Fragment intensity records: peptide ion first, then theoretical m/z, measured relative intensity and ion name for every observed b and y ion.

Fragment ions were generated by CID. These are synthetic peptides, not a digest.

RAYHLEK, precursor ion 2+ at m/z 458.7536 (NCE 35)
147.113	10	y1
228.146	1	b2
264.638	9	b4(2+)
276.155	17	y2
321.180	25	b5(2+)
345.184	1	y5(2+)
385.701	100	b6(2+)
389.239	17	y3
391.209	8	b3
526.298	3	y4
528.268	51	b4
641.352	66	b5
689.362	2	y5
760.399	2	y6
770.394	95	b6

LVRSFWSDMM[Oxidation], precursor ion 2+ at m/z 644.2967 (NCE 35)
213.160	3	b2
297.094	39	y2
369.261	23	b3
395.224	1	b6(2+)
412.121	18	y3
456.293	8	b4
496.253	7	b8(2+)
499.153	58	y4
538.220	1	y8(2+)
561.774	15	b9(2+)
587.755	4	y9(2+)
603.361	49	b5
685.232	32	y5
789.441	100	b6
832.300	5	y6
876.473	35	b7
919.332	22	y7
991.500	50	b8
1075.434	16	y8
1122.540	75	b9
1174.502	1	y9

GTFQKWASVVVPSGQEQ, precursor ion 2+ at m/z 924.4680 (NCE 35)
276.119	1	y2
306.145	1	b3
404.178	1	y3
434.203	1	b4
461.199	1	y4
503.261	1	b9(2+)
548.231	1	y5
552.795	1	b10(2+)
562.298	1	b5
602.330	1	b11(2+)
645.284	95	y6
694.372	1	b13(2+)
707.870	1	y13(2+)
744.352	39	y7
748.378	2	b6
771.899	1	y14(2+)
819.415	7	b7
843.421	16	y8
845.433	1	y15(2+)
851.433	3	b16(2+)
895.957	1	y16(2+)
906.447	5	b8
942.489	2	y9
1005.515	19	b9
1029.521	6	y10
1100.558	2	y11
1104.584	35	b10
1203.652	100	b11
1286.638	2	y12
1300.705	1	b12
1387.737	1	b13
1414.733	1	y13
1444.758	1	b14
1542.791	1	y14
1572.817	1	b15
1701.859	1	b16

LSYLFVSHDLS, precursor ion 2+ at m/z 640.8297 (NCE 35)
201.123	3	b2
219.134	1	y2
329.164	1	y6(2+)
334.161	1	y3
364.187	7	b3
402.698	1	y7(2+)
459.240	1	y8(2+)
471.220	7	y4
474.253	1	b8(2+)
477.271	7	b4
531.766	46	b9(2+)
540.772	9	y9(2+)
558.252	24	y5
584.288	6	y10(2+)
588.308	100	b10(2+)
624.339	9	b5
657.320	14	y6
723.408	11	b6
804.389	32	y7
810.440	3	b7
917.473	9	y8
947.499	8	b8
1062.526	56	b9
1080.536	8	y9
1167.568	2	y10
1175.609	18	b10

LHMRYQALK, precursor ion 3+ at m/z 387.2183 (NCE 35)
147.113	3	y1
166.121	3	y3(2+)
230.150	1	y4(2+)
251.150	24	b2
260.197	1	y2
269.650	1	b4(2+)
311.682	1	y5(2+)
331.234	1	y3
351.181	1	b5(2+)
382.191	1	b3
389.732	1	y6(2+)
415.211	3	b6(2+)
450.729	21	b7(2+)
455.252	100	y7(2+)
459.293	2	y4
507.271	16	b8(2+)
523.782	27	y8(2+)
538.292	1	b4
622.356	1	y5
701.355	1	b5
778.457	1	y6
829.414	1	b6
900.451	2	b7
909.497	1	y7

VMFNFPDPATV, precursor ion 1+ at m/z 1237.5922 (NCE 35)
378.185	1	b3
387.224	11	y4
492.228	6	b4
502.251	2	y5
599.304	100	y6
639.296	33	b5
736.349	3	b6
746.372	35	y7
851.376	36	b7
860.415	23	y8
948.428	1	b8
1007.483	26	y9
1019.466	51	b9
1120.513	49	b10
1138.524	5	y10

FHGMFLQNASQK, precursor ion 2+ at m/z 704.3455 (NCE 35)
275.171	1	y2
285.135	42	b2
338.175	1	y6(2+)
342.156	12	b3
362.203	6	y3
367.178	1	b6(2+)
394.717	1	y7(2+)
431.207	1	b7(2+)
433.241	4	y4
468.251	1	y8(2+)
473.197	7	b4
488.229	1	b8(2+)
523.747	1	b9(2+)
547.283	10	y5
562.282	1	y10(2+)
567.263	1	b10(2+)
620.265	12	b5
630.811	34	y11(2+)
631.293	34	b11(2+)
675.342	14	y6
733.349	12	b6
788.426	17	y7
861.408	9	b7
935.495	27	y8
975.451	4	b8
1046.488	10	b9
1066.535	11	y9
1123.556	100	y10
1133.520	4	b10
1260.615	1	y11
1261.578	5	b11

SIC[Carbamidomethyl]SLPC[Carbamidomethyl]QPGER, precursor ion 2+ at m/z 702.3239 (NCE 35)
201.123	1	b2
304.162	1	y2
361.154	5	b3
361.183	5	y3
422.193	1	y7(2+)
448.186	2	b4
458.236	16	y4
478.735	1	y8(2+)
522.251	1	y9(2+)
561.270	12	b5
586.294	2	y5
602.266	19	y10(2+)
658.323	1	b6
658.808	1	y11(2+)
746.325	2	y6
818.354	1	b7
843.378	100	y7
946.412	10	b8
956.462	4	y8
1043.465	7	b9
1043.494	7	y9
1100.486	1	b10
1203.525	2	y10
1229.529	2	b11

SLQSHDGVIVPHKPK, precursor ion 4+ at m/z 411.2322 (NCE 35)
147.113	6	y1
170.445	3	y4(3+)
186.634	1	y3(2+)
201.123	100	b2
244.166	5	y2
255.163	2	y4(2+)
273.513	3	y7(3+)
277.140	4	b5(2+)
303.690	46	y5(2+)
306.536	4	y8(3+)
325.543	8	y9(3+)
329.182	10	b3
334.654	6	b6(2+)
353.224	17	y6(2+)
363.164	8	b7(2+)
363.885	6	y10(3+)
412.698	1	b8(2+)
424.223	4	b12(3+)
459.300	6	y8(2+)
466.921	9	b13(3+)
487.811	14	y9(2+)
499.272	7	b14(3+)
509.319	18	y4
518.775	31	b10(2+)
518.963	31	y14(3+)
545.324	14	y10(2+)
553.273	6	b5
567.301	52	b11(2+)
606.372	48	y5
613.854	8	y11(2+)
635.831	1	b12(2+)
657.370	8	y12(2+)
668.300	2	b6
699.878	1	b13(2+)
705.441	3	y6
721.399	5	y13(2+)
725.321	1	b7
748.404	1	b14(2+)
818.525	3	y7
824.390	3	b8
917.593	1	y8
937.474	1	b9

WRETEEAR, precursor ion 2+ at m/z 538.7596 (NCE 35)
175.119	21	y1
246.156	64	y2
287.143	1	b4(2+)
303.148	1	y5(2+)
343.188	21	b2
351.664	2	b5(2+)
367.669	1	y6(2+)
375.199	40	y3
445.720	11	y7(2+)
451.704	3	b7(2+)
472.230	11	b3
504.241	10	y4
573.278	10	b4
605.289	24	y5
702.321	46	b5
734.332	54	y6
831.363	100	b6
890.433	1	y7
902.400	33	b7